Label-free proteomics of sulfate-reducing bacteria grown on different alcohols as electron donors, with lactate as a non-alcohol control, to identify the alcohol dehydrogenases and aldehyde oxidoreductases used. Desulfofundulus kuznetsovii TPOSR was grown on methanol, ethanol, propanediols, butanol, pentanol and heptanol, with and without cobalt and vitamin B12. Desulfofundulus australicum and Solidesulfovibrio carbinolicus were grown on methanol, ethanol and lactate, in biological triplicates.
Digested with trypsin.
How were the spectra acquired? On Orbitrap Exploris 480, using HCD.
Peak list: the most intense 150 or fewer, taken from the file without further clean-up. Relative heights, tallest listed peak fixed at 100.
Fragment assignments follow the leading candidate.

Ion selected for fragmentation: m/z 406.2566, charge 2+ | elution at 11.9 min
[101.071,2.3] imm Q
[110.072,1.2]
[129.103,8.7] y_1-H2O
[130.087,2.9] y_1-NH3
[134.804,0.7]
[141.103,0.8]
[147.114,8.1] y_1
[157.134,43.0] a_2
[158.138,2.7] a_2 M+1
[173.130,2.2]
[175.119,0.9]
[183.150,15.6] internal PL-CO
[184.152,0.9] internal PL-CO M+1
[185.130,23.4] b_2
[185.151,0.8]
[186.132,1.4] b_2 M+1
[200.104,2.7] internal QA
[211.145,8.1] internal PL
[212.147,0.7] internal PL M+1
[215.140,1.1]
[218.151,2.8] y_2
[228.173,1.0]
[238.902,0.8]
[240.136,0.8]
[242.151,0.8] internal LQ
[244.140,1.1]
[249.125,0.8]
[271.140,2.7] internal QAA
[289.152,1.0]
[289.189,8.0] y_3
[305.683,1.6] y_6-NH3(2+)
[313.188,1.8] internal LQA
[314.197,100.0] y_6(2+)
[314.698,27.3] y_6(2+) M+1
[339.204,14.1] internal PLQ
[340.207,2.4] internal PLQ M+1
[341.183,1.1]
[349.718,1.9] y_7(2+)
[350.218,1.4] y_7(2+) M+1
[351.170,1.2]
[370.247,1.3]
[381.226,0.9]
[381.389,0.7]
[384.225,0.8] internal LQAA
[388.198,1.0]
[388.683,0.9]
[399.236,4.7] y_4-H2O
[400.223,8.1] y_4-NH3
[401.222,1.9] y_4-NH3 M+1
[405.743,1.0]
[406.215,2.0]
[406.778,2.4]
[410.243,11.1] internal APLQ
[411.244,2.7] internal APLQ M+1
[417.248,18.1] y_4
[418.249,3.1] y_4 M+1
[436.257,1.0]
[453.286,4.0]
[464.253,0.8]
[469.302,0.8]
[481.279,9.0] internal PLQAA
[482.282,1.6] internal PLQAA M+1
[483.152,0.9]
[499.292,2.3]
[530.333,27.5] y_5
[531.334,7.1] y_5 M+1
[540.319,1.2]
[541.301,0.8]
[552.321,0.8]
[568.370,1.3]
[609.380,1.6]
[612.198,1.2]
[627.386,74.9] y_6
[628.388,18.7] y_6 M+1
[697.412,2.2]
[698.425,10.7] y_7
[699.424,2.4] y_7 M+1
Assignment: LAPLQAAK (0.99)
Mods: none
Precursor mass error: +2.8 ppm
Bonds covered: 7 of 7
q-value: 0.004
Protein match: ferredoxin:thioredoxin reductase (C3Y92_02780, A0A4P6HK51)
Precursor neutral mass: 810.499 Da
Residues the ladder does not order: none